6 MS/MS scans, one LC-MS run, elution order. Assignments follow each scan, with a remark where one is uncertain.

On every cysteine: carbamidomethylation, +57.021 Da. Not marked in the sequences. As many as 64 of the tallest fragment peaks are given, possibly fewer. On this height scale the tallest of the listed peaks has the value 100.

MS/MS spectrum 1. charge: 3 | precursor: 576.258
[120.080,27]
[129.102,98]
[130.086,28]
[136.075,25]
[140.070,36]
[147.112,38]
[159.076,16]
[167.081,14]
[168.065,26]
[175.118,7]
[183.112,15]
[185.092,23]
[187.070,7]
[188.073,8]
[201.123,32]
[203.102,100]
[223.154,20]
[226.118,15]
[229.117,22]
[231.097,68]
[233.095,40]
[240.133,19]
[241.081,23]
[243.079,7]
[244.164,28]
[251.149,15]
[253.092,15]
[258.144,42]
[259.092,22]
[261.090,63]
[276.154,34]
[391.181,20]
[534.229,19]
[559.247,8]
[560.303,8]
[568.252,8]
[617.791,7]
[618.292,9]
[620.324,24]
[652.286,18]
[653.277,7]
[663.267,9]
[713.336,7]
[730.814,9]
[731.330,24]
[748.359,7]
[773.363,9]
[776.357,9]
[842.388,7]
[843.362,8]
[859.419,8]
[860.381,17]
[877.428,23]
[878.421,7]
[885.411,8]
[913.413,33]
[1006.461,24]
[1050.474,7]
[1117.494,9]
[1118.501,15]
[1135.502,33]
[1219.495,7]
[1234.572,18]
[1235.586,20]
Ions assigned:
- y1, 147.11
- y2, 276.15
- y3, 391.18
- y5, 620.32
- y7, 877.43
- y8, 1006.46
- y9, 1135.50
- y9^2+, 568.25
- y10, 1234.57
- y10^2+, 617.79
- b2, 231.10
- y1-H2O, 129.10
- y1-NH3, 130.09
- y2-H2O, 258.14
- y7-H2O, 859.42
- y9-H2O, 1117.49
- y9-H2O^2+, 559.25
- a2, 203.10
- y10^2+ isotope, 618.29
- y9-H2O isotope, 1118.50
- y10 isotope, 1235.59
Interpretation: TEMEVEEEQTKDEK isolated at M+2 (99%)
Chemical formula: C69H113N17O32S; Bond coverage: 9 of 13

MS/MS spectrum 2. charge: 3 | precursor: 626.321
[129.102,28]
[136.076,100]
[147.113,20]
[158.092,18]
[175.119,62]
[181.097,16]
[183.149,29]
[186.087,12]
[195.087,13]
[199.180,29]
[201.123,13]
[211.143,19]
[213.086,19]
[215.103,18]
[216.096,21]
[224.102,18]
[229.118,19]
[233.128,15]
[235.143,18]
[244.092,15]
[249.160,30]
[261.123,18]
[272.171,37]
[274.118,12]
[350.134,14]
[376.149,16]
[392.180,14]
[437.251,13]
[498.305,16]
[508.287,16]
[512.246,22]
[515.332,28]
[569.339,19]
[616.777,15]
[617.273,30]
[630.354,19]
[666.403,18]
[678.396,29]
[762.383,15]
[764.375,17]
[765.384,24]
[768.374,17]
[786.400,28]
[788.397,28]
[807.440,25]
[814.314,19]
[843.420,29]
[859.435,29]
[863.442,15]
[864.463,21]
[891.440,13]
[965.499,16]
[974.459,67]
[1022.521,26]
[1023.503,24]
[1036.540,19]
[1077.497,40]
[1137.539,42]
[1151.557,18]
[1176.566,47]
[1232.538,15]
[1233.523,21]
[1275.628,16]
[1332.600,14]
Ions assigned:
- y1, 175.12
- y6, 762.38
- y7, 891.44
- y9, 1077.50
- y10, 1176.57
- y11, 1275.63
- y13^2+, 768.37
- y1-NH3, 158.09
- a2, 199.18
- DPY internal, 376.15
- Imm-Y, 136.08
Interpretation: ILDPYVVGEEH[+15.9949]YTVAR (35%)

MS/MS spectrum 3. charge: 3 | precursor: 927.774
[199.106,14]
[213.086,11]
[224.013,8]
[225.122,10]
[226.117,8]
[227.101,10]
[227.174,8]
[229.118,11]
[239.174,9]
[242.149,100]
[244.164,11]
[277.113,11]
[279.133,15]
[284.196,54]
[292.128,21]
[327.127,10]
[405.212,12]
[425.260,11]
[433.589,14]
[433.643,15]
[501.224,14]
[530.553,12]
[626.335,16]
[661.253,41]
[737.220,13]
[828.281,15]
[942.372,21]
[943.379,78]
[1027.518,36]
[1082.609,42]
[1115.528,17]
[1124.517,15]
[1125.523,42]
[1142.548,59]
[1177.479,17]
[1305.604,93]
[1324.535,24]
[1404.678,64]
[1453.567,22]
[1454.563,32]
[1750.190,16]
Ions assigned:
- y3, 425.26
- y5, 626.34
- y9, 1027.52
- y10, 1142.55
- y11, 1305.60
- y12, 1404.68
- y19^2+, 1124.52
- b2, 242.15
- b3, 405.21
- y10-NH3, 1125.52
- b2-NH3, 225.12
- PE-CO internal, 199.11
- QP internal, 226.12
- PE internal, 227.10
- QY internal, 292.13
Interpretation: LQYQPEENTCLVYDSSNLSNLHR isolated at M+1 (90%)
Chemical formula: C118H182N34O42S; Bond coverage: 9 of 22

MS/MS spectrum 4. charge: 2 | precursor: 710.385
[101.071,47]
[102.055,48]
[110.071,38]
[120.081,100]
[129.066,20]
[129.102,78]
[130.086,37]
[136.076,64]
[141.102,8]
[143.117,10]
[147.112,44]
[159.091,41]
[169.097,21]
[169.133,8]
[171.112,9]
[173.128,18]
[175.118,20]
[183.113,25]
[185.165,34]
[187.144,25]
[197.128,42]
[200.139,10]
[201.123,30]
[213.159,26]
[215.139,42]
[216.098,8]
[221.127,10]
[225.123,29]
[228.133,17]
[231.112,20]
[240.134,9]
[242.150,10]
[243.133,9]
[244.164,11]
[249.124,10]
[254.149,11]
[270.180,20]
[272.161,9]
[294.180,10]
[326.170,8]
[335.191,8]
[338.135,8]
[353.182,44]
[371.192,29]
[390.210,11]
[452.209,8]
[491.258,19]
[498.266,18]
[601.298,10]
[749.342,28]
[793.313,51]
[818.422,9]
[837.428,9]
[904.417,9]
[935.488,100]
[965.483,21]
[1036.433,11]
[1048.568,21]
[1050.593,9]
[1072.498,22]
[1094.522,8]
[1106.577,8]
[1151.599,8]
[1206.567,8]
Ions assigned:
- y1, 147.11
- y3, 335.19
- y9, 935.49
- y10, 1048.57
- b2, 243.13
- b3, 371.19
- y1-H2O, 129.10
- y1-NH3, 130.09
- b2-H2O, 225.12
- b3-H2O, 353.18
- a1, 102.06
- a2, 215.14
- PSMTAL internal, 601.30
- Imm-Q, 101.07
Interpretation: ELQLPSMTALTSK isolated at M+1 (75%)

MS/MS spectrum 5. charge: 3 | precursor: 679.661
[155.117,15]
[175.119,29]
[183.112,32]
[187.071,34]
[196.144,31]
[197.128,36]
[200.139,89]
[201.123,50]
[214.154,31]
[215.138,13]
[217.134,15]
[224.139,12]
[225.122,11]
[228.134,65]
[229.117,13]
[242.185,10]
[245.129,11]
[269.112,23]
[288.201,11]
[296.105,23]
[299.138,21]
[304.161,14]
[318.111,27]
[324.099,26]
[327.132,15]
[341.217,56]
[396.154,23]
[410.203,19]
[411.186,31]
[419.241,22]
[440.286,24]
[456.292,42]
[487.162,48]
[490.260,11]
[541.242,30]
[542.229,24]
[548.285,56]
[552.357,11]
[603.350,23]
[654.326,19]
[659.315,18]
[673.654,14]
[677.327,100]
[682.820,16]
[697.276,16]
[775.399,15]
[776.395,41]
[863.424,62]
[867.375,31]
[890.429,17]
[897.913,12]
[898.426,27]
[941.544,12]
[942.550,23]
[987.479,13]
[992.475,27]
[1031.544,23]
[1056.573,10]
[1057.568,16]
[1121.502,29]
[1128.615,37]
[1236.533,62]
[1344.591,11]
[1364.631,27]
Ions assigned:
- y1, 175.12
- y2, 288.20
- y3, 419.24
- y4, 548.29
- y5, 677.33
- y6, 776.40
- y7, 863.42
- y8, 992.48
- y9, 1121.50
- y10, 1236.53
- y11, 1364.63
- y11^2+, 682.82
- y15^2+, 897.91
- y5-H2O, 659.32
- b2-H2O, 224.14
- b2-NH3, 225.12
- b4-H2O, 410.20
- b4-NH3, 411.19
- b5-H2O, 541.24
- b5-NH3, 542.23
- b6-H2O, 654.33
- b8-NH3, 898.43
- a2, 214.15
- precursor-NH3^3+, 673.65
- GE internal, 187.07
- VE-CO internal, 201.12
- MI-CO internal, 217.13
- VE internal, 229.12
- IK internal, 242.19
- MI internal, 245.13
- GEM internal, 318.11
Interpretation: QLGEMIKDEESVEEMLR isolated at M+1 (99%)
Chemical formula: C84H142N22O32S2; Bond coverage: 12 of 16

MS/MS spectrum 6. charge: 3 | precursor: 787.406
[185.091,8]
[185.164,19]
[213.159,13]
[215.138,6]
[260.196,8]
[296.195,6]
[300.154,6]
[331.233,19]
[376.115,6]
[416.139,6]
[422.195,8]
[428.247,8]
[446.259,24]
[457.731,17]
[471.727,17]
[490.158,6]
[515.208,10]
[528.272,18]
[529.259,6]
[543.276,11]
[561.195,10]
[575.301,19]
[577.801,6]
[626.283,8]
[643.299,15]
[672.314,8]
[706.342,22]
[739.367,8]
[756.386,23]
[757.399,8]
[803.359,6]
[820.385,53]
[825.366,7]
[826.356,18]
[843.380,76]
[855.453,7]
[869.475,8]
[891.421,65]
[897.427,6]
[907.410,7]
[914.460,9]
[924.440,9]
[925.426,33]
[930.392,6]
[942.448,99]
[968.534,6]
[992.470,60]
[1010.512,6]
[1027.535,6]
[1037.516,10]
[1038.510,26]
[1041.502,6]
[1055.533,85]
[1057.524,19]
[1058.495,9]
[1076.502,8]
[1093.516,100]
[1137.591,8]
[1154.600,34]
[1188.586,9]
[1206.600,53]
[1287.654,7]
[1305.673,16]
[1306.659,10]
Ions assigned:
- y2, 260.20
- y3, 331.23
- y4, 446.26
- y5, 575.30
- y6, 706.34
- y7, 820.39
- y8, 891.42
- y9, 992.47
- y10, 1093.52
- y11, 1206.60
- y12, 1305.67
- b3, 300.15
- b4, 428.25
- b5, 543.28
- b6, 672.31
- b8, 843.38
- b8^2+, 422.20
- b9, 942.45
- b9^2+, 471.73
- b10, 1055.53
- b10^2+, 528.27
- b11, 1154.60
- b11^2+, 577.80
- y7-NH3, 803.36
- y11-H2O, 1188.59
- y12-H2O, 1287.65
- b8-H2O, 825.37
- b8-NH3, 826.36
- b9-H2O, 924.44
- b9-NH3, 925.43
- b10-H2O, 1037.52
- b10-NH3, 1038.51
- a9, 914.46
- a10, 1027.54
- VL-CO internal, 185.16
- VL internal, 213.16
- LT internal, 215.14
- MED internal, 376.12
- DENG internal, 416.14
- NMED internal, 490.16
Interpretation: ADIKDENGVLVLTTANMEDALK (99%)
Chemical formula: C100H170N26O37S; Bond coverage: 17 of 21

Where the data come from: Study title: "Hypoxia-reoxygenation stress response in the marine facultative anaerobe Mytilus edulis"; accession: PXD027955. Sample from Mytilus edulis. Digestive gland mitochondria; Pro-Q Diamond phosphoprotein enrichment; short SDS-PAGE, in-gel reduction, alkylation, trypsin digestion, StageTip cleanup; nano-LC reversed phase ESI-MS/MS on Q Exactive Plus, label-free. Conditions of this sample: material: digestive gland mitochondria; extract: phosphoprotein enrichment; treatment: hypoxia-reoxygenation (10 min anoxia, 15 min reoxygenation). Digestion enzyme: trypsin.